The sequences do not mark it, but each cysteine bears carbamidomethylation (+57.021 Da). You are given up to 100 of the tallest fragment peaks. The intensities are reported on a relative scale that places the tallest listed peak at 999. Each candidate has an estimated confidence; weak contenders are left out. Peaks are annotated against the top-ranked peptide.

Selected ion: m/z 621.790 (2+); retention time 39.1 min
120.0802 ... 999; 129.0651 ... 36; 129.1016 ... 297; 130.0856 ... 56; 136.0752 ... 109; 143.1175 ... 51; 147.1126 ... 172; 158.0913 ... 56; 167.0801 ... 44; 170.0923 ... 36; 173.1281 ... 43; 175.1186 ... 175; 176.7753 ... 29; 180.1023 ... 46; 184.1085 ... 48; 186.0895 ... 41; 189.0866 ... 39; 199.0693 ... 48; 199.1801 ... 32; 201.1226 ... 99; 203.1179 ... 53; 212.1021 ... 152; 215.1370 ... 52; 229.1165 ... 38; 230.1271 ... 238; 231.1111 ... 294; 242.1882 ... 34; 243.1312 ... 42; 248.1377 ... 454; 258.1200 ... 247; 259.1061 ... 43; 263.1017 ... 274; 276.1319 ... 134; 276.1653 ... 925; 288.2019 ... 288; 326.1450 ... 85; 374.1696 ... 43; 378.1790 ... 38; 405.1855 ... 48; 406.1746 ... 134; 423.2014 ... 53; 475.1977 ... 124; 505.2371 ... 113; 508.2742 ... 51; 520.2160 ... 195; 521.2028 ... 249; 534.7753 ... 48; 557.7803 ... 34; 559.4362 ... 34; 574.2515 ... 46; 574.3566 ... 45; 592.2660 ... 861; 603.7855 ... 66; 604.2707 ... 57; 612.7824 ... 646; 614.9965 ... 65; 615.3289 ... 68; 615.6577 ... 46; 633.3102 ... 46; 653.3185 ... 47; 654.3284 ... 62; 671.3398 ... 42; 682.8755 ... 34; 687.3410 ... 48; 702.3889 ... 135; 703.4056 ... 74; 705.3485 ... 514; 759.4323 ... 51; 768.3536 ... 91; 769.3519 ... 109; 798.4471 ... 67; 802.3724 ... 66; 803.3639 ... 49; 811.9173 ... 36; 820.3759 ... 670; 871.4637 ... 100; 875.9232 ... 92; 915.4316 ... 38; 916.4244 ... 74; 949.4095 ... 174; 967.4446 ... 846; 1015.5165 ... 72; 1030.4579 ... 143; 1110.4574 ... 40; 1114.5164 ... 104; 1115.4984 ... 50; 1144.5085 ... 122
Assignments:
175.1186  y1 +R
276.1653  y2 +T
505.2371  y4 +ND
592.2660  y5 +S
705.3485  y6 +I
820.3759  y7 +D
967.4446  y8 +F
1114.5164  y9 +F
276.1319  b2 +QF
423.2014  b3 +F
158.0913  y1-17
374.1696  y3-17
574.2515  y5-18
687.3410  y6-18
802.3724  y7-18
258.1200  b2-18
259.1061  b2-17
405.1855  b3-18
406.1746  b3-17
520.2160  b4-18
521.2028  b4-17
949.4095  b8-18
248.1377  a2
612.7824  prec-18^2
173.1281  internal IS-28
201.1226  internal IS
229.1165  internal DI
263.1017  internal FD
120.0802  F immonium
Top hit: QFFDISNDTR (0.99)
Modified residues: none; Share of listed intensity explained: 64%; From protein: Small Nuclear RNA (snRNA) Associated protein (sna-2, Q94050); Protein positions: 132-141; Neutral mass: 1241.565 Da; Order taken from the database: N7-D8

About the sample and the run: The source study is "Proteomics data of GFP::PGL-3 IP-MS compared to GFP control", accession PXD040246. The sample originates from Caenorhabditis elegans. Experimental condition: material: embryos; treatment: heat stress (26 °C); extract: GFP-Trap immunoprecipitation. Protease for the digest: trypsin. Data were collected with HCD fragmentation on Orbitrap Exploris 480.